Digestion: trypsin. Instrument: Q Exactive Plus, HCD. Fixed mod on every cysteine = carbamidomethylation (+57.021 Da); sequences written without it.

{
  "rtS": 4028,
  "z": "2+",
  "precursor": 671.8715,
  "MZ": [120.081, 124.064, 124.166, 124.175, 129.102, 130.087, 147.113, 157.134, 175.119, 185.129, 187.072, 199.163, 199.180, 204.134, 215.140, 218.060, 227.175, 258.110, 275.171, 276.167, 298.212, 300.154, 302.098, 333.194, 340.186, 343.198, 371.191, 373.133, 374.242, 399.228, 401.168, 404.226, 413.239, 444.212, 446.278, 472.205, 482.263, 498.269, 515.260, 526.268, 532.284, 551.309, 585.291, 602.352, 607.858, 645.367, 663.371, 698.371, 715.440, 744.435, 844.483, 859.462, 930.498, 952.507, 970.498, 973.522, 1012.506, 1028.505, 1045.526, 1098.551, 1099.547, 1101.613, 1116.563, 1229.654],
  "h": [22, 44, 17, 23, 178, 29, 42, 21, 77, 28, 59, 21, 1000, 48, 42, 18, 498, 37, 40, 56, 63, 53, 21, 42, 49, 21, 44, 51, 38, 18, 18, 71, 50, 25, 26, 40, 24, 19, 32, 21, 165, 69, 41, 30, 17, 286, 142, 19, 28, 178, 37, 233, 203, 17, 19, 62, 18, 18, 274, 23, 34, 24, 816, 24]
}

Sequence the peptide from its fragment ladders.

The neutral mass calculated from the precursor m/z 671.8715 and charge 2+ is 1341.728 Da.

Reading from the C-terminal end, the y series starts at water plus a proton (19.018):
y1 175.119: +156.101 = R
y2 276.167: +101.048 = T
y3 404.226: +128.059 = Q
y4 532.284: +128.058 = Q
y5 645.367: +113.083 = L/I
y6 744.435: +99.068 = V
y7 859.462: +115.027 = D
y8 930.498: +71.036 = A
y9 1045.526: +115.028 = D
y10 1116.563: +71.037 = A
y11 1229.654: +113.091 = L/I
Subtract the last y ion from the whole peptide (MH+): 113.08 = L/I

Starting from a proton (1.007), the b series reads from the N-terminus:
b2 227.175: +226.168 = possibly L/I + L/I
b3 298.212: +71.037 = A
b4 413.239: +115.027 = D
b? 698.371: +285.132 = a mass that would fit E + R, or V + W

Record: peptide LIADADVLQQTR, matched; mass 1341.725 Da, calculated. The steps do not tell L from I, so the letters chosen there are not shown by the ladders.

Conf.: secure
Peak assignments: 175.119 (y(1)), 276.167 (y(2)), 404.226 (y(3)), 532.284 (y(4)), 645.367 (y(5)), 744.435 (y(6)), 859.462 (y(7)), 930.498 (y(8)), 1045.526 (y(9)), 1116.563 (y(10)), 1229.654 (y(11)), 227.175 (b(2)), 298.212 (b(3)), 413.239 (b(4)), 698.371 (b(7)), 515.260 (y(4)-NH3), 1028.505 (y(9)-NH3), 1098.551 (y(10)-H2O), 199.180 (a(2)), 157.134 (IA-CO internal), 185.129 (IA internal), 187.072 (AD internal), 258.110 (ADA internal), 300.154 (IAD internal), 302.098 (DAD internal), 371.191 (IADA internal), 373.133 (ADAD internal), 401.168 (DADV internal)